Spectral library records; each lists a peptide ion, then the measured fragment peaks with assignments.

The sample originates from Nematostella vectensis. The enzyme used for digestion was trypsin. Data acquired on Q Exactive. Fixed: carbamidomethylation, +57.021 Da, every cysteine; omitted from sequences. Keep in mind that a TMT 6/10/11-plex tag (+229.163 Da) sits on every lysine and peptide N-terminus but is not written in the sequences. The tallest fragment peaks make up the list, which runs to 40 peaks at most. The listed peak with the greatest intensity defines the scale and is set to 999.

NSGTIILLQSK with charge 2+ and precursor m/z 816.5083
100.1123	140	?
101.0710	50	imm Q
110.0713	326	?
120.0807	83	?
133.0426	55	?
136.0753	101	?
140.0467	105	?
158.0920	46	?
158.1357	54	?
175.1186	220	?
176.1590	179	?
183.1488	51	?
188.1589	90	?
229.1663	49	?
230.1696	999	whole tag
248.1797	115	?
266.0779	73	?
284.0887	47	?
301.2435	58	?
312.1774	114	?
329.2368	71	?
343.2531	58	?
344.2118	101	b1
376.2745	247	y1
463.3058	169	y2
473.3283	63	?
589.3116	119	b4
591.3650	105	y3
702.3962	146	b5
704.4485	116	y4
853.4505	160	?
928.5641	120	b7
931.6203	87	?
981.5124	47	?
1041.6451	53	b8
1170.7102	52	?
1289.8002	50	?
1474.8900	92	?
1475.8790	304	?
1614.9924	141	?
Match confidence: 0.99

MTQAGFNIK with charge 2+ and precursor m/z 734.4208
100.1032	40	?
110.0713	170	?
120.0806	72	imm F
136.0755	60	?
158.1343	63	?
175.1185	69	?
176.1598	222	?
188.1591	108	?
230.1696	999	whole tag
248.1801	158	?
333.2154	74	a1
358.2273	62	?
361.2104	114	b1
376.2746	334	y1
433.2965	51	?
462.2567	46	b2
473.3271	49	?
489.3592	66	y2
546.3425	47	?
590.3163	89	b3
603.4009	58	y3
661.3516	50	b4
667.8914	30	?
676.8972	45	?
688.8763	37	?
702.9139	47	?
718.3724	32	b5
807.4895	59	y5
865.4392	33	b6
878.5273	45	y6
979.4869	57	b7
990.5588	34	?
1093.5662	48	?
1108.6417	75	?
1239.6764	63	?
1293.6974	65	?
1294.6796	42	?
1310.7047	196	?
1311.7089	531	?
1450.8318	72	?
Match confidence: 0.99

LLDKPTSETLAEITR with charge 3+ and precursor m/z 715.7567
110.0711	162	?
120.0805	192	?
133.0602	102	?
136.0751	211	?
158.0915	105	y1-NH3
158.1354	99	?
175.1185	597	y1
176.1588	157	?
215.1381	120	int. TL
230.1691	999	whole tag
248.1798	198	?
259.1386	100	y2-NH3
259.1953	87	?
315.2570	102	a1
343.2527	228	b1
376.2742	112	?
389.2494	149	y3
456.3378	83	b2
501.3206	79	?
515.3278	299	?
571.3627	523	b3
648.3888	113	?
771.4922	82	?
803.4547	85	y7
917.3727	196	?
928.6199	151	b4
994.0636	155	?
1073.4656	104	?
1217.6298	180	y11
1342.7942	109	b8
1417.7600	90	?
1443.8409	199	b9
1556.9192	156	b10
1574.8877	484	y12
1627.9646	127	b11
1757.0048	211	b12
1803.0056	94	y14
1971.1011	150	?
1988.1166	650	?
2127.2341	118	?
Match confidence: 0.99